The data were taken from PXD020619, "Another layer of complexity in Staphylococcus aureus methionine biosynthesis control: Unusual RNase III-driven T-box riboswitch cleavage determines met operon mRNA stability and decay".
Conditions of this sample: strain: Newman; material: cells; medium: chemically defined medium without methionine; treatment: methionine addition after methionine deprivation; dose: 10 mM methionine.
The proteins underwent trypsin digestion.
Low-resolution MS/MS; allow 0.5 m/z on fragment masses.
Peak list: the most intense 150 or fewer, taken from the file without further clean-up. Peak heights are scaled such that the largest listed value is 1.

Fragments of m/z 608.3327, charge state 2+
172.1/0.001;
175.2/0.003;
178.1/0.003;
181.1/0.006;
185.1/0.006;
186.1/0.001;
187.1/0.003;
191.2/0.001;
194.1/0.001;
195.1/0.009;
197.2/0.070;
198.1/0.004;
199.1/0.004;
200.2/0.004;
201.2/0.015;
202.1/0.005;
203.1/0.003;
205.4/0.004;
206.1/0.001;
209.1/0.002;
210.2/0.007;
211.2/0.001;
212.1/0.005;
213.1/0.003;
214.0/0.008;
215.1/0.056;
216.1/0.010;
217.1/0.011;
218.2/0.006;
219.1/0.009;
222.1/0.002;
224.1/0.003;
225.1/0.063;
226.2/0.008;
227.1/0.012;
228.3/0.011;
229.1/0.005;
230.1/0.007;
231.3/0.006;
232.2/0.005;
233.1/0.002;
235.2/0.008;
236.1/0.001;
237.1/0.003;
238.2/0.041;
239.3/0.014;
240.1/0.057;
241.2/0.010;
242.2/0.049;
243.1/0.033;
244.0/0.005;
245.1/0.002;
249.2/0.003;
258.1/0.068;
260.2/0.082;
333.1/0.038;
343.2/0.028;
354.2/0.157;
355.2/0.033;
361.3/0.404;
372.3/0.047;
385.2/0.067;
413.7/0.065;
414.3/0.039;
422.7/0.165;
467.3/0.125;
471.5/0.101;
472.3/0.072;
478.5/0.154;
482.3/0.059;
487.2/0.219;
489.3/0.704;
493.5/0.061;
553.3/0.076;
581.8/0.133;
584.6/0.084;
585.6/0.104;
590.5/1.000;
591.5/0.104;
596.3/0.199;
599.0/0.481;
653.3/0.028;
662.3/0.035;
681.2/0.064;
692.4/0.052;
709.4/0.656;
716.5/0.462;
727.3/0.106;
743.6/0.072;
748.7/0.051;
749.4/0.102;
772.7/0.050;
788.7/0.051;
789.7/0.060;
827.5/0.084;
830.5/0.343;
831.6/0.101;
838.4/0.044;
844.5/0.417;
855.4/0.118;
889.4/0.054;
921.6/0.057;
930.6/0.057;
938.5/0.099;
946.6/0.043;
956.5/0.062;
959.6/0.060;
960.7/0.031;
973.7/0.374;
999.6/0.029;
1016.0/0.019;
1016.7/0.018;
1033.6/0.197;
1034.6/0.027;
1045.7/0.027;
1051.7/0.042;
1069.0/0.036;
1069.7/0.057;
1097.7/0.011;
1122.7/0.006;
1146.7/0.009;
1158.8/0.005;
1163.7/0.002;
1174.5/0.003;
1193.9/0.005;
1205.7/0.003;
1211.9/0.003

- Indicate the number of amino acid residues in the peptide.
  10 residues.

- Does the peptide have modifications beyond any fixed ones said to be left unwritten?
  No, none.

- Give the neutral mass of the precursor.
  Neutral mass = 2 × (m/z − 1.00728) = 1214.651 Da.

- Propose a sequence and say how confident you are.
  EIEQNIQTLK - confident

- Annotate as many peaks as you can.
  a2 215.1, b2-18 225.1, y2-18 242.2, y2 260.2, y3-18 343.2, b3-18 354.2, b3-18 isotope 355.2, y3 361.3, b3 372.3, y7^2+ 422.7, y8-18^2+ 478.5, b4-18 482.3, y8^2+ 487.2, y4 489.3, b5-18 596.3, parent-18^2+ 599.0, b6-18 709.4, y6 716.5, b6 727.3, y7-17 827.5, b7-17 838.4, y7 844.5, b7 855.4, b8-18 938.5, y8 973.7, b9-18 1051.7

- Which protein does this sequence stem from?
  Aspartate transaminase (NWMN_1871, A0A0H3K9C1), residues 330 to 339.